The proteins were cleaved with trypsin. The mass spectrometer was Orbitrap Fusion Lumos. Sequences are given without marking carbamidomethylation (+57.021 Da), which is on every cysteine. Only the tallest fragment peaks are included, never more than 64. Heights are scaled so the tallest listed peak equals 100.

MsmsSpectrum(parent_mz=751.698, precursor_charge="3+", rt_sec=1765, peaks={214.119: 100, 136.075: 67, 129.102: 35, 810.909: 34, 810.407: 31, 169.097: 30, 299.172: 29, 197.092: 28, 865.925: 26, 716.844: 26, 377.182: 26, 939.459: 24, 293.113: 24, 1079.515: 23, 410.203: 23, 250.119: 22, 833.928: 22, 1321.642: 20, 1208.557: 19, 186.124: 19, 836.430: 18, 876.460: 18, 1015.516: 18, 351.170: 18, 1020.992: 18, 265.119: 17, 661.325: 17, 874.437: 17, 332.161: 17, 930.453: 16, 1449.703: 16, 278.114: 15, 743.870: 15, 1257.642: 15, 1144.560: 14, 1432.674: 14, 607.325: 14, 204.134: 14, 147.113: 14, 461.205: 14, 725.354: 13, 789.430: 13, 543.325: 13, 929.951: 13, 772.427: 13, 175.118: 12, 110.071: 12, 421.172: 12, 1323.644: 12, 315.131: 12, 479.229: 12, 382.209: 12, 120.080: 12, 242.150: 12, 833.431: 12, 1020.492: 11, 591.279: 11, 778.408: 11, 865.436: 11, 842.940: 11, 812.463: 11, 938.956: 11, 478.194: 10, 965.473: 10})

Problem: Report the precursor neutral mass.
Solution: Evaluating 3 × (m/z − 1.00728) gives 2252.072 Da.

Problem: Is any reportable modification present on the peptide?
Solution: Yes, the peptide bears oxidation on M17.

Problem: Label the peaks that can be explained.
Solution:
214.119 → b2+
136.075 → Y immonium
129.102 → y1-H2O+
810.909 → y14++ 13C
810.407 → y14++
299.172 → QGI internal
197.092 → b2-NH3+
865.925 → y15-NH3++
716.844 → y12-NH3++
377.182 → b3+
293.113 → YE internal
1079.515 → y9+
410.203 → y7-NH3++
250.119 → NY-CO internal
1321.642 → y11+
1208.557 → y10+
186.124 → a2+
836.430 → y7+
1015.516 → y9-CH4SO+
351.170 → y3+
1020.992 → y17++ 13C
265.119 → YE-CO internal
661.325 → y11++
874.437 → y15++
930.453 → y16-NH3++
1449.703 → y12+
278.114 → NY internal
1257.642 → y11-CH4SO+
1144.560 → y10-CH4SO+
1432.674 → y12-NH3+
607.325 → y5+
204.134 → y2+
147.113 → y1+
725.354 → y12++
543.325 → y5-CH4SO+
929.951 → y16-H2O++
772.427 → y7-CH4SO+
421.172 → YEQ internal
315.131 → EQG internal
479.229 → y4+
242.150 → IQ internal
1020.492 → y17++
778.408 → y14-CH4SO++
865.436 → y15-H2O++
938.956 → y16++
478.194 → YEQG internal
965.473 → y8+

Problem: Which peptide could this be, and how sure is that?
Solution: VNYEQGIQLENETQKQM(ox)GK (prob. 0.99)

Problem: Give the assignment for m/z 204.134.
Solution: Identity of m/z 204.134: y2+ - the last 2 residues (GK), charge 1+.

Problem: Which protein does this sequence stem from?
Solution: Uncharacterized protein (CLI71_10695, A0A246ESV2), residues 69 to 87; number of other genes with the same peptide: 6.

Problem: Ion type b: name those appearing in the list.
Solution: b2 and b3.